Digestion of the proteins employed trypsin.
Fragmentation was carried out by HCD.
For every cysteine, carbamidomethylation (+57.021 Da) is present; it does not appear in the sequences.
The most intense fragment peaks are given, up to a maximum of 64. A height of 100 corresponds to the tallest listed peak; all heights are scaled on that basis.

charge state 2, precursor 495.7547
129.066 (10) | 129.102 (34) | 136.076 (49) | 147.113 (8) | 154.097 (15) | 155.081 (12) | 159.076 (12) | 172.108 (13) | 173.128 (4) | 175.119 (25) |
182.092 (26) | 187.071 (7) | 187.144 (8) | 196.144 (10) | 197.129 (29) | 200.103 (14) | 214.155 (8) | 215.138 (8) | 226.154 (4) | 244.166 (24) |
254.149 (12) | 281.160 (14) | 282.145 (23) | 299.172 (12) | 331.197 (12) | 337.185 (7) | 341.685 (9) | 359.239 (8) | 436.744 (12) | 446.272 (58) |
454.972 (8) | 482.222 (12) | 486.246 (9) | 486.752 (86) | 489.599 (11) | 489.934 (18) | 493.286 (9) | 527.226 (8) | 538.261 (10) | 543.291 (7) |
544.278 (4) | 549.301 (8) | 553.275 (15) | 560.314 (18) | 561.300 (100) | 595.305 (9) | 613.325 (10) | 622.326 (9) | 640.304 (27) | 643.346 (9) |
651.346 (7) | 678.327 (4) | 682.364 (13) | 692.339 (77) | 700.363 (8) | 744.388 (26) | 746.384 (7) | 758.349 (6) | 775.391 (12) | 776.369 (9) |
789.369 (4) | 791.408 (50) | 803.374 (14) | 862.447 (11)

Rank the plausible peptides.
QAVMN(deam)SALR [99%]

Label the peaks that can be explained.
175.119 y1; 359.239 y3; 446.272 y4; 561.300 y5; 692.339 y6; 791.408 y7; 862.447 y8; 200.103 b2; 299.172 b3; 543.291 y5-H2O; 544.278 y5-NH3; 182.092 b2-H2O; 281.160 b3-H2O; 282.145 b3-NH3; 527.226 b5-H2O; 172.108 a2; 486.752 precursor-H2O++; 159.076 internal SA

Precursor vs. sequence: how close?
The error is -1.6 ppm relative to the theoretical m/z of 495.7555.

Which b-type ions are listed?
b2 and b3.

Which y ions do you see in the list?
y1, y3, y4, y5, y6, y7 and y8.

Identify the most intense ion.
At m/z 561.300: y5, corresponding to the last 5 residues (NSALR), charge 1+.